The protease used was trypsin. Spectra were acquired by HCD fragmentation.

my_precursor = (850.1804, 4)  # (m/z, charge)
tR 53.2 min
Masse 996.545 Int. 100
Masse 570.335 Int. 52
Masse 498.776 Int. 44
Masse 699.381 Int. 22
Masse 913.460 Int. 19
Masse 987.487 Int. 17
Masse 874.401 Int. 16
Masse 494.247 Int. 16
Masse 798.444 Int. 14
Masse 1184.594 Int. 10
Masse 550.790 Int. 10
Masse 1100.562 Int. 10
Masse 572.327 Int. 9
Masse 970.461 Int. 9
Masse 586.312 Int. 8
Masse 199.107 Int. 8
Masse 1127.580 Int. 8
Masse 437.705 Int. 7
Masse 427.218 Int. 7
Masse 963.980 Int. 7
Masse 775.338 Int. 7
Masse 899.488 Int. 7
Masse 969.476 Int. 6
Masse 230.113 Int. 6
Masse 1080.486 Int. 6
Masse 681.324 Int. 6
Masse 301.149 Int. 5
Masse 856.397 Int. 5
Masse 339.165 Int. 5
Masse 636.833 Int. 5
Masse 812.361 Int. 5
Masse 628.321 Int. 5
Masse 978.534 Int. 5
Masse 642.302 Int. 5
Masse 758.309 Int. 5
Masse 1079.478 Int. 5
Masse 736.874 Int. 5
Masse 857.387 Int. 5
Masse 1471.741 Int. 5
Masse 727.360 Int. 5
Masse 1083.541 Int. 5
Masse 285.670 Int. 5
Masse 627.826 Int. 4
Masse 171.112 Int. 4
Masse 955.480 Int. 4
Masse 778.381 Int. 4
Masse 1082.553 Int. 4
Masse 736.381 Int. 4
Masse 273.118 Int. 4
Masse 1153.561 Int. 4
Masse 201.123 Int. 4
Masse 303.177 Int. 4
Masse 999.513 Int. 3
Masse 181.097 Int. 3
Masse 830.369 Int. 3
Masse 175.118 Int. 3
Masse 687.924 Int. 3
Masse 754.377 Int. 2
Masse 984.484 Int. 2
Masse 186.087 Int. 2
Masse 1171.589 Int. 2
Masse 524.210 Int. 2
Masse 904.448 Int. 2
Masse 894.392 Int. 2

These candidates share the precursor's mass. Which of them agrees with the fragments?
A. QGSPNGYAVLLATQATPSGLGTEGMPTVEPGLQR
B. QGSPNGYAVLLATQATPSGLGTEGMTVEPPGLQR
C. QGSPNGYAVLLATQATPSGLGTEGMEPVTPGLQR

A - QGSPNGYAVLLATQATPSGLGTEGMPTVEPGLQR. Matched b and y ions per candidate: 22 for A, 19 for B and 19 for C.

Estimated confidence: 99%
What each peak is: y1+ 175.118; y2+ 303.177; y5+ 570.335; y5++ 285.670; y6+ 699.381; y7+ 798.444; y8+ 899.488; y9+ 996.545; y9++ 498.776; y10+ 1127.580; y11+ 1184.594; y18++ 913.460; y19++ 963.980; y20++ 999.513; b2+ 186.087; b3+ 273.118; b8+ 775.338; b9+ 874.401; b10+ 987.487; b11+ 1100.562; b12+ 1171.589; b15+ 1471.741; y9-H2O+ 978.534; y14-H2O++ 727.360; y18-H2O++ 904.448; y19-NH3++ 955.480; b6-NH3+ 524.210; b8-NH3+ 758.309; b9-H2O+ 856.397; b9-NH3+ 857.387; b10-H2O+ 969.476; b10-NH3+ 970.461; b11-H2O+ 1082.553; b11-NH3+ 1083.541; int AV 171.112; int TP-H2O 181.097; int TP 199.107; int TV 201.123; int TQ 230.113; int ATQ 301.149; int PTVE 427.218